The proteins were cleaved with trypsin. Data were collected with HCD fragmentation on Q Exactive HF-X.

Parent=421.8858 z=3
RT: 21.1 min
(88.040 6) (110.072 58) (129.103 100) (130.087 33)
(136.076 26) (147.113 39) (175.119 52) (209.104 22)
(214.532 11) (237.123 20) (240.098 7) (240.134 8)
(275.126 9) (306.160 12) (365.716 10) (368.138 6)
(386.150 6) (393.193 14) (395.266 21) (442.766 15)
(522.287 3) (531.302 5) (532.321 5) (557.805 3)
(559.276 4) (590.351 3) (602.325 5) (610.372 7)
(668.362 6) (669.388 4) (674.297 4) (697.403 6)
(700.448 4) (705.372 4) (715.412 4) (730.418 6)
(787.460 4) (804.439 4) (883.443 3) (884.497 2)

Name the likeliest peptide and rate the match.
#1 SDEKVDLSKDK | confident, 99%

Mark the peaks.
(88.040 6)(immonium D) (110.072 58)(unassigned) (129.103 100)(y1-H2O+) (130.087 33)(y1-NH3+)
(136.076 26)(unassigned) (147.113 39)(y1+) (175.119 52)(unassigned) (209.104 22)(unassigned)
(214.532 11)(unassigned) (237.123 20)(unassigned) (240.098 7)(unassigned) (240.134 8)(unassigned)
(275.126 9)(unassigned) (306.160 12)(unassigned) (365.716 10)(unassigned) (368.138 6)(unassigned)
(386.150 6)(unassigned) (393.193 14)(unassigned) (395.266 21)(unassigned) (442.766 15)(unassigned)
(522.287 3)(y9-H2O++) (531.302 5)(y9++) (532.321 5)(unassigned) (557.805 3)(unassigned)
(559.276 4)(b5+) (590.351 3)(y5+) (602.325 5)(unassigned) (610.372 7)(unassigned)
(668.362 6)(unassigned) (669.388 4)(unassigned) (674.297 4)(b6+) (697.403 6)(unassigned)
(700.448 4)(unassigned) (705.372 4)(y6+) (715.412 4)(unassigned) (730.418 6)(unassigned)
(787.460 4)(unassigned) (804.439 4)(y7+) (883.443 3)(unassigned) (884.497 2)(unassigned)